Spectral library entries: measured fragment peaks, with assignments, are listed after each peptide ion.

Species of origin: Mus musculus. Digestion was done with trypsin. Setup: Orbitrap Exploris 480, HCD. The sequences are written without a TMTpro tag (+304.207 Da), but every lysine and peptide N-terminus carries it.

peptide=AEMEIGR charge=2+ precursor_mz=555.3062
158.09 14 y1-NH3
172.11 5
173.09 2
175.12 37 y1
190.12 2
215.12 13 y2-NH3
230.17 7
232.14 9 y2
233.10 2
243.08 3
261.09 8
305.22 3 cleaved tag
328.20 6 y3-NH3
332.13 2
345.23 35 y3
348.26 2 a1
376.25 5 b1
390.14 6 EME internal
461.17 3
474.27 4 y4
477.30 2 a2
505.30 20 b2
581.26 1
588.28 2 y5-NH3
605.25 2
605.31 28 y5
608.26 2
608.35 4 a3
609.26 2
636.34 19 b3
695.35 3
718.33 2
722.34 2
723.35 2
724.35 2
734.36 6 y6
737.39 6 a4
765.38 45 b4
797.38 2
805.39 4
850.47 2 a5
859.41 3
862.42 5
877.43 2
878.47 4 b5
880.44 11
930.45 2
931.44 10
934.45 7
935.45 11
936.45 11
937.46 21
947.47 10
948.47 36
949.47 48
949.63 2
950.62 2
952.48 53
953.48 70
954.48 100
977.46 3
979.47 3
980.47 4
981.47 7
Confidence in the match: 85%
Alternatives: AEMELGR, probability 15%